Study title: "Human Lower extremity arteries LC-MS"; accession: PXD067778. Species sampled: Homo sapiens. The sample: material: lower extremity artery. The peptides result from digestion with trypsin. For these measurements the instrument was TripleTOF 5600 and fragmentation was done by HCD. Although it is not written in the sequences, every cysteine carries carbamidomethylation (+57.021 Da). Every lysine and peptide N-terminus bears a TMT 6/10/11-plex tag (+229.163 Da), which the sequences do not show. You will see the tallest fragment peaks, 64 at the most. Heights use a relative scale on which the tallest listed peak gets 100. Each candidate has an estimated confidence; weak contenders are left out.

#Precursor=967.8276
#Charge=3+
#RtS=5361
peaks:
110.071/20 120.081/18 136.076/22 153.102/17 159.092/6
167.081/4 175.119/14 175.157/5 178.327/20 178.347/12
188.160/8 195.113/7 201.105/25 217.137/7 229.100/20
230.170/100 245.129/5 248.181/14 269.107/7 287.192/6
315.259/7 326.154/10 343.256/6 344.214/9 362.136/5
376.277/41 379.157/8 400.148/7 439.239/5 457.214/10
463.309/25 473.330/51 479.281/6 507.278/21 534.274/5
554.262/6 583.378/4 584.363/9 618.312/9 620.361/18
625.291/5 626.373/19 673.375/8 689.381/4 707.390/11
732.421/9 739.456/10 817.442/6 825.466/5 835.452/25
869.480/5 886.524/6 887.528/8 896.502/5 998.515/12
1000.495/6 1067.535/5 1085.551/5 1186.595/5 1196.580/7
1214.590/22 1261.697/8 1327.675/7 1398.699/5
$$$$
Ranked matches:
1. NYISQYSEIAIQMMMHMQPK (99%)
Molecular formula: C122[13C]8H207N29[15N]2O35S4 | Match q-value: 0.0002
Marked peaks: 376.277 -> y1; 473.330 -> y2; 869.480 -> y5; 344.214 -> b1; 507.278 -> b2; 620.361 -> b3; 707.390 -> b4; 835.452 -> b5; 998.515 -> b6; 1085.551 -> b7; 1214.590 -> b8; 1327.675 -> b9; 583.378 -> y3-H2O; 584.363 -> y3-NH3; 689.381 -> b4-H2O; 817.442 -> b5-H2O; 1067.535 -> b7-H2O; 1196.580 -> b8-H2O; 479.281 -> a2; 1186.595 -> a8; 400.148 -> int. MMH; 110.071 -> imm. H; 136.076 -> imm. Y; 230.170 -> intact tag